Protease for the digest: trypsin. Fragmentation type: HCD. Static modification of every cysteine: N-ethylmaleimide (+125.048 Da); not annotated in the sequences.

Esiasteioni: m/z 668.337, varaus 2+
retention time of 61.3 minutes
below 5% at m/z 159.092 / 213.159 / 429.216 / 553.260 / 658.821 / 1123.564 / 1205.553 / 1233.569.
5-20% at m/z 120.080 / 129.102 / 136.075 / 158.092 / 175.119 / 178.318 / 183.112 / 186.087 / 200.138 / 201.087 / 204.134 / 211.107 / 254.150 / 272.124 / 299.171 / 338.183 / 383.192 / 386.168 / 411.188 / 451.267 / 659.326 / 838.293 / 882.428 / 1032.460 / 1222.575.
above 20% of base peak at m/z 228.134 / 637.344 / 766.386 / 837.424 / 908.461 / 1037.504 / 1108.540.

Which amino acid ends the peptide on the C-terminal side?
R = arginine.

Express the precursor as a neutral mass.
1334.659 Da, i.e. (m/z − 1.00728) × 2.

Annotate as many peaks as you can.
175.12 y1; 338.18 y2; 451.27 y3; 637.34 y4; 766.39 y5; 837.42 y6; 908.46 y7; 1037.50 y8; 1108.54 y9; 1222.58 y10; 228.13 b2; 299.17 b3; 158.09 y1-NH3; 1205.55 y10-NH3; 211.11 b2-NH3; 411.19 b4-NH3; 553.26 b6-NH3; 200.14 a2; 659.33 prec-H2O^2+; 186.09 int. NA; 201.09 int. AE; 272.12 int. AEA; 386.17 int. NAEA; 136.08 Y immonium; 159.09 W immonium

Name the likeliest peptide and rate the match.
LNAEAAEWIYR [high, 99%]

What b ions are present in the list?
b2 and b3.

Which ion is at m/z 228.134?
m/z 228.134 = b2; the first 2 residues (LN), charge 1+.

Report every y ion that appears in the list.
y1, y2, y3, y4, y5, y6, y7, y8, y9 and y10.

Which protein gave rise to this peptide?
BY PROTMAP: gi|342319659|gb|EGU11606.1| WD-repeat-containing protein [Rhodotorula glutinis ATCC 204091] (FGENESH: predicted gene_6.259, A0A0K3CJV1, Rhodotorula toruloides), residues 1347 to 1357 (not unique: other genes encoding it, 3).